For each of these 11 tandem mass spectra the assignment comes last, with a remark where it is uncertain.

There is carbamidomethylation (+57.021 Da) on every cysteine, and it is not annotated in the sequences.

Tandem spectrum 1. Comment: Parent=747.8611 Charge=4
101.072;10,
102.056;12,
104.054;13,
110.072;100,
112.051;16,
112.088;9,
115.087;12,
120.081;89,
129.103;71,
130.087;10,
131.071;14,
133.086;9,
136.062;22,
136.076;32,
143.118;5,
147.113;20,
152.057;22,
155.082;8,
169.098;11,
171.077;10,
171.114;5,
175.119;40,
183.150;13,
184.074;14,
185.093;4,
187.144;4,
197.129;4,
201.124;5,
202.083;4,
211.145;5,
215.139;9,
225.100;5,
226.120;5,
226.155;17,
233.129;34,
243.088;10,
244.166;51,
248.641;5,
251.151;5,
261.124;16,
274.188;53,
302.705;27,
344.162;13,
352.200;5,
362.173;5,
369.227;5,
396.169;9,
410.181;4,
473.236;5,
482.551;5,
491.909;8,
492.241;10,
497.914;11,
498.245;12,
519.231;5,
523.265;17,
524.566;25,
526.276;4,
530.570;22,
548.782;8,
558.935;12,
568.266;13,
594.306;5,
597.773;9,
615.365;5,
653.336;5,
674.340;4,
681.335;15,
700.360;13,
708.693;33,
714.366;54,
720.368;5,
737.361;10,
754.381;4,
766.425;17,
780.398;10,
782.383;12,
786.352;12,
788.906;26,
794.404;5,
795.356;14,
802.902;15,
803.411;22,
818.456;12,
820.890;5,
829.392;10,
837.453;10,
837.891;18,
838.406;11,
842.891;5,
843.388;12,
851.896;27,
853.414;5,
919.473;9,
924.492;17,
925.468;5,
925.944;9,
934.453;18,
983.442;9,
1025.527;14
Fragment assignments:
147.113	y1
244.166	y2
766.425	y7
837.453	y8
924.492	y9
1025.527	y10
597.773	b11^2
482.551	b13^3
795.356	b15^2
530.570	b15^3
851.896	b16^2
568.266	b16^3
129.103	y1-18
130.087	y1-17
226.155	y2-18
248.641	b4-98^2
396.169	b7-18^2
548.782	b11-98^2
674.340	b13-98^2
786.352	b15-18^2
802.902	b16-98^2
842.891	b16-18^2
843.388	b16-17^2
344.162	int. PYT-18
352.200	int. THL
362.173	int. PYT
410.181	int. GTNH
110.072	imm(H)
112.088	imm(R-17)
136.076	imm(Y)
803.411	b16-98^2 isotope
Peptide matches:
- RRNS(ph)GGTIGTNHNSGLPYTSAGNTHLPK with an M+1 precursor (uncertain, 60%)
- RRNSGGT(ph)IGTNHNSGLPYTSAGNTHLPK with an M+1 precursor (outside chance, 20%)
- RRNSGGTIGT(ph)NHNSGLPYTSAGNTHLPK with an M+1 precursor (outside chance, 5%)

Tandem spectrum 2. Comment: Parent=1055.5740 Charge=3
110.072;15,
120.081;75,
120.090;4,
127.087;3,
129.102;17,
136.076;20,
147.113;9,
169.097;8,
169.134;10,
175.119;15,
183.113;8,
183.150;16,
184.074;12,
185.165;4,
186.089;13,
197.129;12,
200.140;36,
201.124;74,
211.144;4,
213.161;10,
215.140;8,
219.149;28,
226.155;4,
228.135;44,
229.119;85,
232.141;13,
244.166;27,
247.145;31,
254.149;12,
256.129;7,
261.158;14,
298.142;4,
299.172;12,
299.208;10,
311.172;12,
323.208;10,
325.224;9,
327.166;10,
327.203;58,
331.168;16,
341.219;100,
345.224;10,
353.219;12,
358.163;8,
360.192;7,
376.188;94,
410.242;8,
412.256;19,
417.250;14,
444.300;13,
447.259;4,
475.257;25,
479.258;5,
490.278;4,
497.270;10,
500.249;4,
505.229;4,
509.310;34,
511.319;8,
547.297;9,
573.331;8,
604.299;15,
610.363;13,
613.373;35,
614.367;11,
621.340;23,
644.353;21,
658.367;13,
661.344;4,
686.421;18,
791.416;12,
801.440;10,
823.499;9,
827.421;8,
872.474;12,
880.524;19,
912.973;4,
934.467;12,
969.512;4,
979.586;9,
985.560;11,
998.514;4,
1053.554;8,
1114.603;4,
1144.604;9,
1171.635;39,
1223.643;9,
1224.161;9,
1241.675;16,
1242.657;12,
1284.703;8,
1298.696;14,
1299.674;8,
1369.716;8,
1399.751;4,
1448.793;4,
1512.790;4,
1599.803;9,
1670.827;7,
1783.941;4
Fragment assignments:
147.113	y1
244.166	y2
341.219	y3
412.256	y4
509.310	y5
1224.161	y22^2
229.119	b2
376.188	b3
475.257	b4
604.299	b5
129.102	y1-18
226.155	y2-18
323.208	y3-18
201.124	a2
447.259	a4
410.242	int. QIPA
110.072	imm(H)
120.081	imm(F)
Peptide matches:
- DIFVELPVN(deam)VHNSHLLTSFLHQIPAPPK with an M+1 precursor (outside chance, 35%)
- DIFVELPVNVHN(deam)SHLLTSFLHQIPAPPK with an M+1 precursor (outside chance, 35%)
- DIFVELPVNVHNSHLLTSFLHQIPAPPK with an M+2 precursor (outside chance, 10%)
- DIFVELPVNVHNSHLLTSFLHQ(deam)IPAPPK with an M+1 precursor (outside chance, 10%)

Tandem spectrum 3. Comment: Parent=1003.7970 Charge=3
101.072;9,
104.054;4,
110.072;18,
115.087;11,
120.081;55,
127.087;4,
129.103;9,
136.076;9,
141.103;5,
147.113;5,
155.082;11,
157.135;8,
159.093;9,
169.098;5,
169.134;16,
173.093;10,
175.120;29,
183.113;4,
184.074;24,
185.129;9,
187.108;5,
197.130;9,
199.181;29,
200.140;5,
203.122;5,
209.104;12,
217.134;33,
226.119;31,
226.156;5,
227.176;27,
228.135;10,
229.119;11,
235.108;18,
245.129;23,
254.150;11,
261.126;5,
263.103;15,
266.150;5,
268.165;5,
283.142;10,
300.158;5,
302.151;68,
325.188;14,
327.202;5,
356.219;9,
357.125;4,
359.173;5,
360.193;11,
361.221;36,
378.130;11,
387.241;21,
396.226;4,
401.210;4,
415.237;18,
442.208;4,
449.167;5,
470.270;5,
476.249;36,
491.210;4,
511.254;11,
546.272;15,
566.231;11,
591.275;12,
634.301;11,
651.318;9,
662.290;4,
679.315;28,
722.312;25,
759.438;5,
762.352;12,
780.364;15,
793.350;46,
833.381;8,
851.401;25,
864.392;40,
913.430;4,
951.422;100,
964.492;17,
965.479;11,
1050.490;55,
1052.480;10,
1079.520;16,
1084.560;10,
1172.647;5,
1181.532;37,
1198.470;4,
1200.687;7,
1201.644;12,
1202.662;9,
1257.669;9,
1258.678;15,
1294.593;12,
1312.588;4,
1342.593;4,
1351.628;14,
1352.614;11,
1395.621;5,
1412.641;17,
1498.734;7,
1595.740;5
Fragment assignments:
175.120	y1
361.221	y3
476.249	y4
591.275	y5
722.312	y6
793.350	y7
864.392	y8
951.422	y9
1050.490	y10
1181.532	y11
1294.593	y12
1351.628	y13
1595.740	y15
209.104	b2
566.231	b5
679.315	b6
780.364	b7
851.401	b8
964.492	b9
1079.520	b10
1412.641	b13
662.290	b6-17
762.352	b7-18
833.381	b8-18
1395.621	b13-17
651.318	a6
141.103	int. AP-28
155.082	int. TA-18
157.135	int. AL-28
169.098	int. AP
173.093	int. TA
185.129	int. AL
187.108	int. VS
200.140	int. NI-28
217.134	int. PF-28
228.135	int. NI
229.119	int. LD
235.108	int. DF-28
245.129	int. PF
263.103	int. DF
300.158	int. ALD
302.151	int. PFG
378.130	int. DFD
415.237	int. PFGL
449.167	int. DFDA
546.272	int. PFGLM
101.072	imm(Q)
104.054	imm(M)
110.072	imm(H)
120.081	imm(F)
Peptide matches:
- AHQDNITALDFDAPFGLMVSAAMDDSVR with an M+2 precursor (secure, 99%)

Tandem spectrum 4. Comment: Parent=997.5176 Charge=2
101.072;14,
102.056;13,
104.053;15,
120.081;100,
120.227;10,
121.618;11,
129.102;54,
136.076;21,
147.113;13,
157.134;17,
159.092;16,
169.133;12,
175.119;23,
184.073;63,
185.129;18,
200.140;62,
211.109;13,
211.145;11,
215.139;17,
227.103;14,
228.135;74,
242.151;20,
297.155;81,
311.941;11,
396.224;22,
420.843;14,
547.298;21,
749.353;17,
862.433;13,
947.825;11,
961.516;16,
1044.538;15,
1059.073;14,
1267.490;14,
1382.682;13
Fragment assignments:
175.119	y1
547.298	y4
749.353	y6
862.433	y7
961.516	y8
228.135	b2
211.109	b2-17
297.155	b3-18
396.224	b4-18
200.140	a2
104.053	imm(M)
159.092	imm(W)
Peptide matches:
- NLSVM(ox)GGLLMVLSDSWVR with an M+1 precursor (uncertain, 55%)
- NLSVMGGLLM(ox)VLSDSWVR with an M+1 precursor (outside chance, 35%)

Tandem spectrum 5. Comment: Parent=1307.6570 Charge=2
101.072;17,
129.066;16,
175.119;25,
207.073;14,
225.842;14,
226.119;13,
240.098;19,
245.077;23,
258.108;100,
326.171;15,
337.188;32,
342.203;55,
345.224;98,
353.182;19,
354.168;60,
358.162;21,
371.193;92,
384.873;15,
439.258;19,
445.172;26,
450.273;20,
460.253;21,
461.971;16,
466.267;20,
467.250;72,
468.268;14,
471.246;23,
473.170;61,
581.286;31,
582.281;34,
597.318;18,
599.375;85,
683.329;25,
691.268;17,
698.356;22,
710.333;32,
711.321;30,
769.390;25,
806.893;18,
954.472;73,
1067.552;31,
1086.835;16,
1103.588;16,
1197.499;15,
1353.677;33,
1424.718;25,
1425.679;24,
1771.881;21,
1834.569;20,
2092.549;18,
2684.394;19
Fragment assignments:
175.119	y1
345.224	y3
460.253	y4
597.318	y5
698.356	y6
769.390	y7
954.472	y9
1067.552	y10
1353.677	y13
1424.718	y14
1771.881	y17
258.108	b2
371.193	b3
240.098	b2-18
353.182	b3-18
354.168	b3-17
466.267	b4-18
467.250	b4-17
581.286	b5-18
582.281	b5-17
710.333	b6-18
711.321	b6-17
101.072	a1
245.077	int. DE
342.203	int. LLD
358.162	int. LDE
471.246	int. ELLD
Peptide matches:
- QELLDEIFEAASAQLGQATHDLGR with an M+2 precursor (secure, 99%)

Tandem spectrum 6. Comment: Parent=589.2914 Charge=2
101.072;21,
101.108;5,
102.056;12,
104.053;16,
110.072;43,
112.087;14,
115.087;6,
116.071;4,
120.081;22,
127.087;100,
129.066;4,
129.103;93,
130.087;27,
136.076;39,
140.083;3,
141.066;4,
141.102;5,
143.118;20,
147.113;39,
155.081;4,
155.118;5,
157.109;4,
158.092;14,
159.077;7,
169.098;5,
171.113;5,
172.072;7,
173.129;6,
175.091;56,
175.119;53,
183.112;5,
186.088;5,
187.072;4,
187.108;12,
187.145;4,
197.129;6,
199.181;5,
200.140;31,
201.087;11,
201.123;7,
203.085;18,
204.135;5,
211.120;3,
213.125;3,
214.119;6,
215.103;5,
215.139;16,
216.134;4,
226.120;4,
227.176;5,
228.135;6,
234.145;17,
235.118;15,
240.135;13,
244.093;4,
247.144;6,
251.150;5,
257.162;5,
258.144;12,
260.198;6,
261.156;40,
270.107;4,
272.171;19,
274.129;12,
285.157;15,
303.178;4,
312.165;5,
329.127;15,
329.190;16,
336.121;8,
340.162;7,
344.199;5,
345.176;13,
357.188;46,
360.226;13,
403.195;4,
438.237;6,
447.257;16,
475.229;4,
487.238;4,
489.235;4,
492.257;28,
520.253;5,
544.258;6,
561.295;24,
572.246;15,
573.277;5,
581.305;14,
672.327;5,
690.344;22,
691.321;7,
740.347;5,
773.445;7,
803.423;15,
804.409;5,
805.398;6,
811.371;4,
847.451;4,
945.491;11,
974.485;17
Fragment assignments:
147.113	y1
204.135	y2
261.156	y3
360.226	y4
447.257	y5
561.295	y6
690.344	y7
803.423	y8
974.485	y10
203.085	b2
487.238	b5
129.103	y1-18
130.087	y1-17
187.108	y2-17
672.327	y7-18
544.258	y11-18^2
175.091	a2
214.119	int. VGG
285.157	int. GNL
101.108	imm(K)
102.056	imm(E)
104.053	imm(M)
Peptide matches:
- AMGNLENSVGGK with an M+1 precursor (secure, 99%)

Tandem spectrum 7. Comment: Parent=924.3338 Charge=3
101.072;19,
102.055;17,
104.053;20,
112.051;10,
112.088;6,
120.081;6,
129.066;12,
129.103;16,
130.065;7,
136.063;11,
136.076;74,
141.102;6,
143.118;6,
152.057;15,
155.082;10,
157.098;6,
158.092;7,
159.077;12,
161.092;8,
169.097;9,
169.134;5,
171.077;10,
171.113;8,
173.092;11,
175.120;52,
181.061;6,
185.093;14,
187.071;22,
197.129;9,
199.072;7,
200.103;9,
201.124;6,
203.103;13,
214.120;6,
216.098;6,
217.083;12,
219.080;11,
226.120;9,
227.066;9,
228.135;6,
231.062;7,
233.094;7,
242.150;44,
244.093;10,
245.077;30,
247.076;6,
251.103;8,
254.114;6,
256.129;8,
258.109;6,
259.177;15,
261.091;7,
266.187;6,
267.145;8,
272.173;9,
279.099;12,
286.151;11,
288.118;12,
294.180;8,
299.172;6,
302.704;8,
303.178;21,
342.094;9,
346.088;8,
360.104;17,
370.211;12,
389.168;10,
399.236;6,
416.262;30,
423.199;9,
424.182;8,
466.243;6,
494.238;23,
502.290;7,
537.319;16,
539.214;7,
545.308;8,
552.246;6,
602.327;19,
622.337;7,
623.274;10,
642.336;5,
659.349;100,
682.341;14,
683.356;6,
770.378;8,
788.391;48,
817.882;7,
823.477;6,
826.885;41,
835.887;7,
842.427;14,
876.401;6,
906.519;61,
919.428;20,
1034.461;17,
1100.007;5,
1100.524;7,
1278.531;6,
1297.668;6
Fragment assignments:
175.120	y1
303.178	y2
416.262	y3
545.308	y4
602.327	y5
659.349	y6
788.391	y7
919.428	y8
1034.461	y9
1278.531	y11
129.066	b2
200.103	b3
158.092	y1-17
286.151	y2-17
399.236	y3-17
770.378	y7-18
101.072	a2
244.093	int. EGG
342.094	int. DED-18
346.088	int. DDD
360.104	int. DED
102.055	imm(E)
104.053	imm(M)
112.088	imm(R-17)
136.076	imm(Y)
Peptide matches:
- GAASS(ph)GVEDEDDDYDEDMEGGELQR with an M+2 precursor (uncertain, 45%)
- GAAS(ph)SGVEDEDDDYDEDMEGGELQR with an M+2 precursor (outside chance, 35%)
- GAASSGVEDEDDDY(ph)DEDMEGGELQR with an M+2 precursor (outside chance, 15%)

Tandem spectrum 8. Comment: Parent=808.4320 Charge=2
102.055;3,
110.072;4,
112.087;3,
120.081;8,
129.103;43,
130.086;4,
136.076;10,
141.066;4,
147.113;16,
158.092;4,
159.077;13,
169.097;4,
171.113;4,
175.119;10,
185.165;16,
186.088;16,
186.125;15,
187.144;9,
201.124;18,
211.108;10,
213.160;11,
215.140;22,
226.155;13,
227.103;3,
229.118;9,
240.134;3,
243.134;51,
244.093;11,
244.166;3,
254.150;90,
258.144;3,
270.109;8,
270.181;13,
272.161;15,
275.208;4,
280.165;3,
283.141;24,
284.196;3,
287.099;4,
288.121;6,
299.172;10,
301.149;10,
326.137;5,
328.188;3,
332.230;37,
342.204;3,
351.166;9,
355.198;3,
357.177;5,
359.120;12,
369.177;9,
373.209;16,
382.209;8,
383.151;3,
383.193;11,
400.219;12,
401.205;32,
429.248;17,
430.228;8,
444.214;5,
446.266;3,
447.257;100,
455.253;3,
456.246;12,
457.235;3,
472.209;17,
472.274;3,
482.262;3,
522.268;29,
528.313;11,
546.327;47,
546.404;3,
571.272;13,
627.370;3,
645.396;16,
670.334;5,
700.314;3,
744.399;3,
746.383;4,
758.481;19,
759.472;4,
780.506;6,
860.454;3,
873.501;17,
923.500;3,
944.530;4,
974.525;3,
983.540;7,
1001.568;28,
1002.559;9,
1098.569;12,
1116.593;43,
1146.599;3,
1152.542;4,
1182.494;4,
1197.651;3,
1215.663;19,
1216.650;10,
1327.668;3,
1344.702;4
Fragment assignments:
147.113	y1
275.208	y2
332.230	y3
447.257	y4
546.327	y5
645.396	y6
758.481	y7
873.501	y8
1001.568	y10
1116.593	y11
1215.663	y12
1344.702	y13
159.077	b2
272.161	b3
401.205	b4
129.103	y1-18
130.086	y1-17
429.248	y4-18
430.228	y4-17
1197.651	y12-18
1327.668	y13-17
141.066	b2-18
254.150	b3-18
383.193	b4-18
482.262	b5-18
244.166	a3
373.209	a4
185.165	int. LV-28
186.125	int. GK
187.144	int. TI-28
201.124	int. EV-28
211.108	int. EV-18
213.160	int. LV
215.140	int. TI
229.118	int. EV
243.134	int. IE
244.093	int. DGA
301.149	int. N(deam)GK
328.188	int. DLV
342.204	int. IEV
357.177	int. GADL
359.120	int. DGAD
400.219	int. VN(deam)GK
102.055	imm(E)
Peptide matches:
- GTIEVDGADLVVN(deam)GKK (secure, 99%)

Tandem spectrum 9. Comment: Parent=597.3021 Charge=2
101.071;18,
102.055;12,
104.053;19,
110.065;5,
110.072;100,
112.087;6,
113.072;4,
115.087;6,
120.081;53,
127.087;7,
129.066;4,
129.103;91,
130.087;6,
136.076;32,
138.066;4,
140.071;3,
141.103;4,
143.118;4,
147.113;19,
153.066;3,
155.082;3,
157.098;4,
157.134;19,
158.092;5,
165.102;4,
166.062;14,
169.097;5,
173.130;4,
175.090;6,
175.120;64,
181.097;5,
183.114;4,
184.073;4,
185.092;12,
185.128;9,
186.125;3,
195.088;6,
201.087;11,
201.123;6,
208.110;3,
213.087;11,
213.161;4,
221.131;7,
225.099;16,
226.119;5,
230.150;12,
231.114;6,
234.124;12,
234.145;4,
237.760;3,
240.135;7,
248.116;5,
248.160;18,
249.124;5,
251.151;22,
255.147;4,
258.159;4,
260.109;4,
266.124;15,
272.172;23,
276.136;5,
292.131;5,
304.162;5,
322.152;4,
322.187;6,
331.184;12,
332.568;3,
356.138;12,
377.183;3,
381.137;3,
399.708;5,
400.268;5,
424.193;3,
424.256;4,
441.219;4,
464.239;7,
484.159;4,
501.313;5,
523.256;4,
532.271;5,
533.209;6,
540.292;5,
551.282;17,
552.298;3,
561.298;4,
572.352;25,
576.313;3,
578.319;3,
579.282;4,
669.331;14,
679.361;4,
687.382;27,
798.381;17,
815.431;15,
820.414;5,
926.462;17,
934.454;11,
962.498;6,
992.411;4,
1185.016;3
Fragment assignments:
175.120	y1
272.172	y2
400.268	y3
501.313	y4
572.352	y5
687.382	y6
815.431	y7
962.498	y8
532.271	y9^2
158.092	y1-17
255.147	y2-17
399.708	y7-17^2
213.087	b2-18
102.055	a1
377.183	int. TFQ
101.071	imm(Q)
112.087	imm(R-17)
120.081	imm(F)
Peptide matches:
- ETFQDATKPR with an M+1 precursor (secure, 99%)

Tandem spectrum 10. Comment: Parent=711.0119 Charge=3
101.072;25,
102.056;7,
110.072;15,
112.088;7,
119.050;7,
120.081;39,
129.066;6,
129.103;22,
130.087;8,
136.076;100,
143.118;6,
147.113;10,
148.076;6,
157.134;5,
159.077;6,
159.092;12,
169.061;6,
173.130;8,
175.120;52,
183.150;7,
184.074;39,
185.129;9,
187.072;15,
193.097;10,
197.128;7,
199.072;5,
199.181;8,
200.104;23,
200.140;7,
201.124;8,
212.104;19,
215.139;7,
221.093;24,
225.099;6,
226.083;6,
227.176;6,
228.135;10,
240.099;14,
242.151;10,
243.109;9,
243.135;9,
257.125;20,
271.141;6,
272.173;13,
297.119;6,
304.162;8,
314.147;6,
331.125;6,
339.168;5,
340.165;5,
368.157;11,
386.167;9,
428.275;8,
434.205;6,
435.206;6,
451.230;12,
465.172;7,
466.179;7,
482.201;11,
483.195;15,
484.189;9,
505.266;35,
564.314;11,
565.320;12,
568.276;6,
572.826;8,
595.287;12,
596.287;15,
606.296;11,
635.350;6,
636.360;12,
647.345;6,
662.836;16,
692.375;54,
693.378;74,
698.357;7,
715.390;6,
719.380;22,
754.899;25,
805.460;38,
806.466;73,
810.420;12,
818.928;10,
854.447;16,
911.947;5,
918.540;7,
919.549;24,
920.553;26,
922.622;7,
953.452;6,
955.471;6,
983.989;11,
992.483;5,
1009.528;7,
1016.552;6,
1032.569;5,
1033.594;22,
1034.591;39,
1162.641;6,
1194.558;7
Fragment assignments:
175.120	y1
272.173	y2
428.275	y3
715.390	y6
1009.528	y8
505.266	y8^2
606.296	y10^2
662.836	y11^2
719.380	y12^2
754.899	y13^2
818.928	y14^2
854.447	y15^2
955.471	y17^2
983.989	y18^2
221.093	b2
698.357	y6-17
1194.558	y10-17
810.420	y14-17^2
193.097	a2
271.141	int. AQA
331.125	int. GSDA
386.167	int. DAQA
101.072	imm(Q)
102.056	imm(E)
112.088	imm(R-17)
120.081	imm(F)
136.076	imm(Y)
Peptide matches:
- YGSDAQALLSDFFGTERPR with an M+1 precursor (secure, 99%)

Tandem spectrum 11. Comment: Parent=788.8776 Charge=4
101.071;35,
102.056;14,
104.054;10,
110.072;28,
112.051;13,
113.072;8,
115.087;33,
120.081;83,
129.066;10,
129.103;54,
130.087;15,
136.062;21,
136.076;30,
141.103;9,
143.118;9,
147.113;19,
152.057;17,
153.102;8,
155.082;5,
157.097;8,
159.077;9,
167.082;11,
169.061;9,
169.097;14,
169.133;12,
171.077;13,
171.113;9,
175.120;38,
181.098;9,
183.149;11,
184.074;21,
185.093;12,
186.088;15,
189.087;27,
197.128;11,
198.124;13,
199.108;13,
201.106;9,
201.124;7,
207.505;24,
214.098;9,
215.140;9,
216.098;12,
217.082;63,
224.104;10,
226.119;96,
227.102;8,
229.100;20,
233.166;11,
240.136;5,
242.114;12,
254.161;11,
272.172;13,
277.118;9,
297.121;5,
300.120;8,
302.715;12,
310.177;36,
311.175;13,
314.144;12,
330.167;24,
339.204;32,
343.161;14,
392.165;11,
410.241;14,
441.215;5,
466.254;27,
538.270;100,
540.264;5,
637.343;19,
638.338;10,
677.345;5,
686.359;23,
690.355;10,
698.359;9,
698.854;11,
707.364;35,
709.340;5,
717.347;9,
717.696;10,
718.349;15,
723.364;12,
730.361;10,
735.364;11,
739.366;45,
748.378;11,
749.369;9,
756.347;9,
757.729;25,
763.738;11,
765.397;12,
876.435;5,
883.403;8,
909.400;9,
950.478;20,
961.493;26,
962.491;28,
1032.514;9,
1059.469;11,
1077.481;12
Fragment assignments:
147.113	y1
310.177	y2
441.215	y3
538.270	y4
637.343	y5
765.397	y6
950.478	y8
159.077	b2
129.103	y1-18
130.087	y1-17
748.378	y6-17
876.435	y7-17
1032.514	y18-18^2
242.114	b3-18
343.161	b4-18
314.144	int. GQQ
339.204	int. IPQ
392.165	int. PMY
101.071	imm(Q)
102.056	imm(E)
104.054	imm(M)
110.072	imm(H)
136.076	imm(Y)
Peptide matches:
- ASTTSQLS(ph)VDLEDEHGIPQIGQQVPMYK with an M+1 precursor (uncertain, 40%)
- AST(ph)TSQLSVDLEDEHGIPQIGQQVPMYK with an M+1 precursor (outside chance, 15%)
- ASTTS(ph)QLSVDLEDEHGIPQIGQQVPMYK with an M+1 precursor (outside chance, 15%)
- ASTT(ph)SQLSVDLEDEHGIPQIGQQVPMYK with an M+1 precursor (outside chance, 10%)

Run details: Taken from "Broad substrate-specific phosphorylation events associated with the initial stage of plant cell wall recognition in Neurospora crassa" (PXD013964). The sample was prepared from Neurospora crassa. Protease: trypsin. Source instrument: Q Exactive.